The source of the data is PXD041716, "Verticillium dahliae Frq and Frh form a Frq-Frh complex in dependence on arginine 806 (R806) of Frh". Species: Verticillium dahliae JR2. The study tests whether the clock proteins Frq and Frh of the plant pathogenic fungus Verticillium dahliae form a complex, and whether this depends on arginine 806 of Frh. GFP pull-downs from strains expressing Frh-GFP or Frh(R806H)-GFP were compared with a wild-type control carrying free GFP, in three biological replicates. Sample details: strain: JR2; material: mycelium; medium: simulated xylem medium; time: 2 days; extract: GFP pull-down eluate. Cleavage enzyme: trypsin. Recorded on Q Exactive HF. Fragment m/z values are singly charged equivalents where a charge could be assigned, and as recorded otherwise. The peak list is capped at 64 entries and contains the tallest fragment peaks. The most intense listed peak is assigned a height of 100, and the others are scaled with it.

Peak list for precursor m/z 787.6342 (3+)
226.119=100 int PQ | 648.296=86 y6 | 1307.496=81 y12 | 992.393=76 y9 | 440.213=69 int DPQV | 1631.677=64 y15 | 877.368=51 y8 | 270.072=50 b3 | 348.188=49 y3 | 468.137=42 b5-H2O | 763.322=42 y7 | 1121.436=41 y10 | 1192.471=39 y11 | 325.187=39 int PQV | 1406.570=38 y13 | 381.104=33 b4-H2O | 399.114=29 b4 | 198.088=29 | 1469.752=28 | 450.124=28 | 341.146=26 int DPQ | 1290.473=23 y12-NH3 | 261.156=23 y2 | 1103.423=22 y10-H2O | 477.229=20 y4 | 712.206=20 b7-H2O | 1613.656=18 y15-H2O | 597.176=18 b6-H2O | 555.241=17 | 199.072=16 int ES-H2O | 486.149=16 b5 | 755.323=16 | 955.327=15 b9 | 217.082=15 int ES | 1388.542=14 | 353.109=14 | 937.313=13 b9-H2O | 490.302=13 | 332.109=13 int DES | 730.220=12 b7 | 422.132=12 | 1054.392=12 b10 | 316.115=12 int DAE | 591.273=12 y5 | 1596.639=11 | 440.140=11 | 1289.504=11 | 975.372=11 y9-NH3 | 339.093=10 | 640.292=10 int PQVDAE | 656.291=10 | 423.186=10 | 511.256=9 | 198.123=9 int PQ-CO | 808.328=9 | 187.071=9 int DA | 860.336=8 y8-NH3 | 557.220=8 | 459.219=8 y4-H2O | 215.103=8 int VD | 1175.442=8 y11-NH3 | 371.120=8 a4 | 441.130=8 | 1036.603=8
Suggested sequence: N(-17.03)GDESEDPQVDAEDNDGNESNK 0.70